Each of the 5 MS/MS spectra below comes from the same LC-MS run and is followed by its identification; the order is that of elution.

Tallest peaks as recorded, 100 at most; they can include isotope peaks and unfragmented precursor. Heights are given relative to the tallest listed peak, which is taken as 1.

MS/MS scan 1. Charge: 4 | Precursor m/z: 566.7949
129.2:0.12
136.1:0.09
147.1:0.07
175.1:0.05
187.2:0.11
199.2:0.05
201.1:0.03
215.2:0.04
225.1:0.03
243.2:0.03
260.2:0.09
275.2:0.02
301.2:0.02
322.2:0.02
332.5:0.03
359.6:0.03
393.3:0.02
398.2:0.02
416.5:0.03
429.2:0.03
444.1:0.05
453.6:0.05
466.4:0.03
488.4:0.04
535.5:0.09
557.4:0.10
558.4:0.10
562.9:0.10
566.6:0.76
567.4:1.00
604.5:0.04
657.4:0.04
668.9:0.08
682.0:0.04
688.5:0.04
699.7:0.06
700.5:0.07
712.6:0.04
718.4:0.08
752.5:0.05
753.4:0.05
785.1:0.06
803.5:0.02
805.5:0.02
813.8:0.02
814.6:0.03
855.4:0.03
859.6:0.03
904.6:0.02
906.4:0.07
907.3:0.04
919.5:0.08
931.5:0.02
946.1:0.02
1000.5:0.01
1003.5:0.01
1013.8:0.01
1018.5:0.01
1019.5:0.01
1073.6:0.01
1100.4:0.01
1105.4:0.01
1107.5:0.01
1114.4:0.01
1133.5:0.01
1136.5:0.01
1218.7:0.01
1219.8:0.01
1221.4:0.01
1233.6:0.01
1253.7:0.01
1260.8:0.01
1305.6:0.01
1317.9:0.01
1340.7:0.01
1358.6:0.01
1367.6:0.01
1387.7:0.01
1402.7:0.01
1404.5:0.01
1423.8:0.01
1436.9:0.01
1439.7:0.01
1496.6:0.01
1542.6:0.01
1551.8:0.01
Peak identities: 129.2 (y1-H2O), 260.2 (y2), 668.9 (b19+++), 906.4 (y17++), 147.1 (y1), 688.5 (y6), 488.4 (y4), 604.5 (y17+++), 201.1 (a2), 466.4 (y8++), 243.2 (y2-NH3), 803.5 (y7), 813.8 (y15++), 301.2 (y5++), 931.5 (y8), 1114.4 (b11-H2O), 1233.6 (b12), 1218.7 (y11)
Assignment: IDSHPSPSHSSTVKDSLIDLK at M+1
Estimated probability: 99%

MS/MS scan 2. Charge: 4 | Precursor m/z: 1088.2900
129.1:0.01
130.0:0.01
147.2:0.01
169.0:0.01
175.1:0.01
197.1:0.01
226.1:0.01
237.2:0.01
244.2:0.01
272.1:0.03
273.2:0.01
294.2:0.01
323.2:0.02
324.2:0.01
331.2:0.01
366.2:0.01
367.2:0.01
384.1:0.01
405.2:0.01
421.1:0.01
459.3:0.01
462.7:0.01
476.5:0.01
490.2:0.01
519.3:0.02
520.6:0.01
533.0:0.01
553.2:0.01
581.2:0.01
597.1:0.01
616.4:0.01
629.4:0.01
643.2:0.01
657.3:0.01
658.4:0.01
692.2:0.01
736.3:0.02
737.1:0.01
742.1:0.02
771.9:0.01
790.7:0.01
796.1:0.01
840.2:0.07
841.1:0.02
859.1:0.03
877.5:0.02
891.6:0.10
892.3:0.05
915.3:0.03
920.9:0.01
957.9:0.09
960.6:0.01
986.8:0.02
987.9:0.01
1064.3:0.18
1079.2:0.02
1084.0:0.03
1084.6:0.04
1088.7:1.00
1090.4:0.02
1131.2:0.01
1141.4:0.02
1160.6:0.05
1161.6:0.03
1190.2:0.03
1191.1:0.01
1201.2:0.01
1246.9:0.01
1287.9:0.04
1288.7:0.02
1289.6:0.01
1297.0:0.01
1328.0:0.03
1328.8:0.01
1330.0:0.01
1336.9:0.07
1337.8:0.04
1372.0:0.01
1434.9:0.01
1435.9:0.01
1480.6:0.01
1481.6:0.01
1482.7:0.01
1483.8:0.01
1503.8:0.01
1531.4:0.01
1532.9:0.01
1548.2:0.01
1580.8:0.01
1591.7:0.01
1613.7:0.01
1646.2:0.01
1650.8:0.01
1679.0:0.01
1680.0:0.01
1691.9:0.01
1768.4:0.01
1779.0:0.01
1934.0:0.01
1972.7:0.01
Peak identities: 891.6 (y25+++), 957.9 (b26+++), 840.2 (b15++), 1336.9 (y25++), 1160.6 (b10), 915.3 (b25+++), 1161.6 (b10 isotope), 272.1 (y2), 1190.2 (y22++), 986.8 (b18++), 742.1 (b13++), 1090.4 (b30+++), 877.5 (b24+++), 366.2 (b3), 237.2 (b2), 790.7 (b14++), 1131.2 (y32+++), 960.6 (b8), 1480.6 (y14), 1482.7 (b13), 629.4 (b11++), 1246.9 (b23++), 1483.8 (b13 isotope), 1481.6 (y14 isotope), 1434.9 (y27++), 175.1 (y1), 643.2 (y13-H3PO4++), 553.2 (y5), 367.2 (b3 isotope)
Assignment: VHEPPREDTVPPKPVPPVPPPTQHLQPEGDVSQQSGGS(ph)PR
Estimated probability: 95%

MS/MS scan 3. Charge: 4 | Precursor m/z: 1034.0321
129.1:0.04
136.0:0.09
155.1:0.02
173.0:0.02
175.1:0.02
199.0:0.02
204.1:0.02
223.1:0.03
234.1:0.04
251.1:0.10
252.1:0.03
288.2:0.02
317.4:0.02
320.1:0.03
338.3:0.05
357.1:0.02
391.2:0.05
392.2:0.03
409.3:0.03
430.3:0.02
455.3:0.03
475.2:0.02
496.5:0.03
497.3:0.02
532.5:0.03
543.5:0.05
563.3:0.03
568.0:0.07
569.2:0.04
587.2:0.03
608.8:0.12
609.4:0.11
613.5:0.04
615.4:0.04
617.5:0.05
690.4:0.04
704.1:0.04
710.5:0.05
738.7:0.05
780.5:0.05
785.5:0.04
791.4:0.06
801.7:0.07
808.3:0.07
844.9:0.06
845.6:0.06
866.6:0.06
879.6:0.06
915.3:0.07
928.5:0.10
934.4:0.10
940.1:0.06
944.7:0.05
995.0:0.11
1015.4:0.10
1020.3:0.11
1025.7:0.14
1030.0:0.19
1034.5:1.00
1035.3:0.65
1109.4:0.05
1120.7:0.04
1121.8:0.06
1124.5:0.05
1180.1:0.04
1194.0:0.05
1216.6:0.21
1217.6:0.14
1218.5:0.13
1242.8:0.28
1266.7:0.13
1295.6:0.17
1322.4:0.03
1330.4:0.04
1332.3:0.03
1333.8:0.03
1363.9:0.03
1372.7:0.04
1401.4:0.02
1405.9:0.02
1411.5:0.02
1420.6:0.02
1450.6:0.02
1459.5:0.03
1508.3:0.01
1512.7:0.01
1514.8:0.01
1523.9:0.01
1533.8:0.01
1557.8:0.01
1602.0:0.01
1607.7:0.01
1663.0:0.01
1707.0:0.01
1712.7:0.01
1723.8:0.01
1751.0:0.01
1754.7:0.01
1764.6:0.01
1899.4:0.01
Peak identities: 1242.8 (y22-H2O++), 1216.6 (y11 or b12), 1266.7 (b23++), 608.8 (b12++ or y11++), 1020.3 (y9), 251.1 (b2), 136.0 (imm(Y)), 844.9 (b23+++), 791.4 (b8), 940.1 (b26+++), 1121.8 (y20++), 391.2 (b4-H2O), 338.3 (b3), 1120.7 (b21++), 129.1 (y1-H2O), 690.4 (y6), 496.5 (b10++), 409.3 (b4), 320.1 (b3-H2O), 563.3 (b6), 223.1 (a2)
Assignment: LHSAPGLDLSKPLTAEMEHVLYEPSTVPVSQDSSNVRK at M+1
Estimated probability: 85%
Lower-ranked matches: another sequence or form (15%)

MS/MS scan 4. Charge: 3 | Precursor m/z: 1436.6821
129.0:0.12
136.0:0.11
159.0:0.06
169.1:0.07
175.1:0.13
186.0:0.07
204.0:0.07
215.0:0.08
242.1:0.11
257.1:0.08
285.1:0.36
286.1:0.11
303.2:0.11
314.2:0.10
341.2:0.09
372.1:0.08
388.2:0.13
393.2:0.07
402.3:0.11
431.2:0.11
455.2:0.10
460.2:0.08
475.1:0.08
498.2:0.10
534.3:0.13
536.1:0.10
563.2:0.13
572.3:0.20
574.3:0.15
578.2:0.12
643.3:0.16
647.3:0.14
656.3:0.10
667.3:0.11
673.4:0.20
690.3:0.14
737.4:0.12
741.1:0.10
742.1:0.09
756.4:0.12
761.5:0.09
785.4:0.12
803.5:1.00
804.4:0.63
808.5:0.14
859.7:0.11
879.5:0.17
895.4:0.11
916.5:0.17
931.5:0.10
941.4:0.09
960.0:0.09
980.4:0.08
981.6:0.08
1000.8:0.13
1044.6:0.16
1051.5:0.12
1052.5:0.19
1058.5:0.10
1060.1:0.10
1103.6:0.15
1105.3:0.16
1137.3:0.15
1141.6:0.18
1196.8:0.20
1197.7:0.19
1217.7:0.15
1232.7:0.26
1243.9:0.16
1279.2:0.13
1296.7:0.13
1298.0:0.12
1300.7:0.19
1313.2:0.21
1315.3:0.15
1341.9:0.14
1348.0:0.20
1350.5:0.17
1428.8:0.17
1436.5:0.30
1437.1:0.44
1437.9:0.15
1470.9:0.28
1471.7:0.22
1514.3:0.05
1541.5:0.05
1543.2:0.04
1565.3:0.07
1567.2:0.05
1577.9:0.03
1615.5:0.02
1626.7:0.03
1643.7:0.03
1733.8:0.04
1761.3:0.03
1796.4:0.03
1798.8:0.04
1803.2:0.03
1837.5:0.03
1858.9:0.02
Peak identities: 803.5 (y6), 804.4 (y6 isotope), 285.1 (b2), 1196.8 (b20++), 916.5 (y7), 1428.8 (y12), 879.5 (y16++), 1044.6 (y8), 1341.9 (y36+++), 175.1 (y1), 578.2 (y4), 785.4 (y6-H2O), 431.2 (y3), 402.3 (y6++), 303.2 (y2), 136.0 (imm(Y)), 455.2 (b4-H2O), 257.1 (a2), 372.1 (b3), 159.0 (imm(W))
Assignment: FHSTYEELTGWLREAEEELAASGGQSPTGEQIPQFQQR at M+1
Estimated probability: 90%

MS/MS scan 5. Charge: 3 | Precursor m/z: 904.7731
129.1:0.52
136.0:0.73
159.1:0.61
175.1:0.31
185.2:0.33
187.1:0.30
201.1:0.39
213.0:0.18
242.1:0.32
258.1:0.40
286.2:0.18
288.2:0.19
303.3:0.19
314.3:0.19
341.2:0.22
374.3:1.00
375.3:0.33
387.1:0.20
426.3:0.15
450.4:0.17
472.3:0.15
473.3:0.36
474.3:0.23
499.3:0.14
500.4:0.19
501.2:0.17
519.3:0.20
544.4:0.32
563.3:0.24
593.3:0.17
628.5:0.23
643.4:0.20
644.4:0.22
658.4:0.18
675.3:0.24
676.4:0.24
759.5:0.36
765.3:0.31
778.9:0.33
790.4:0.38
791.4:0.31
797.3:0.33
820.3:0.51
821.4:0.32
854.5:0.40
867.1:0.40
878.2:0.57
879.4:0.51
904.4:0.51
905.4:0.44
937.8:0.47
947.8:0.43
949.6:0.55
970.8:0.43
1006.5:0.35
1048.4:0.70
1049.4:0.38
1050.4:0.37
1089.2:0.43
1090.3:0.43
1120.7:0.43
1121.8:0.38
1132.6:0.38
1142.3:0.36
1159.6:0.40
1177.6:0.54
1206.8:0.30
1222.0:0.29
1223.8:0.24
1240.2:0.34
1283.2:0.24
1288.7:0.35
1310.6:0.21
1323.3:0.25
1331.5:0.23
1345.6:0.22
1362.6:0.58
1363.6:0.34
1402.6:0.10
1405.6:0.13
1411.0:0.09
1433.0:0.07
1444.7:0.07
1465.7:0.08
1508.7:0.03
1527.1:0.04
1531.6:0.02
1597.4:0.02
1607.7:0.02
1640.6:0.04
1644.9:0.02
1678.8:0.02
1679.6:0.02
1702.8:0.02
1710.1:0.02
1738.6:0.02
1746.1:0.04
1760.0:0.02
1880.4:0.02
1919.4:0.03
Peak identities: 374.3 (y3), 136.0 (imm(Y)), 1048.4 (y9), 1362.6 (y12), 949.6 (b10), 1177.6 (y10), 129.1 (b2), 790.4 (y7), 1049.4 (y9 isotope), 473.3 (y4), 1363.6 (y12 isotope), 375.3 (y3 isotope), 544.4 (y5), 175.1 (y1), 563.3 (b6), 1283.2 (y24-H2O++), 676.4 (b7-H2O), 675.3 (y6 or b14++), 1345.6 (y12-NH3), 303.3 (y2), 658.4 (y6-NH3), 286.2 (y2-NH3), 450.4 (b5), 1444.7 (y13-NH3)
Assignment: AGYSALMLAALTSVGQEEEDMAVAQR at M+1
Estimated probability: 98%

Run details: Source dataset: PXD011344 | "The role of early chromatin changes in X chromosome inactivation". Sample species: Mus musculus. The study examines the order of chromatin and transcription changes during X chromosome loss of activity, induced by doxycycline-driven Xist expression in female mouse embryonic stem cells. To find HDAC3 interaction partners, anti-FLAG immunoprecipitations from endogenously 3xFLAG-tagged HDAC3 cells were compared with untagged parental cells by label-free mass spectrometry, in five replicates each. The sample: strain: TX1072 female embryonic stem cell line or derived clone; material: embryonic stem cell nuclear extract; extract: anti-FLAG immunoprecipitation, on-bead digest. Digestion: trypsin. Fragmentation was carried out by HCD, with Orbitrap Fusion as the instrument. The fragment scans are low resolution (about ±0.5 m/z).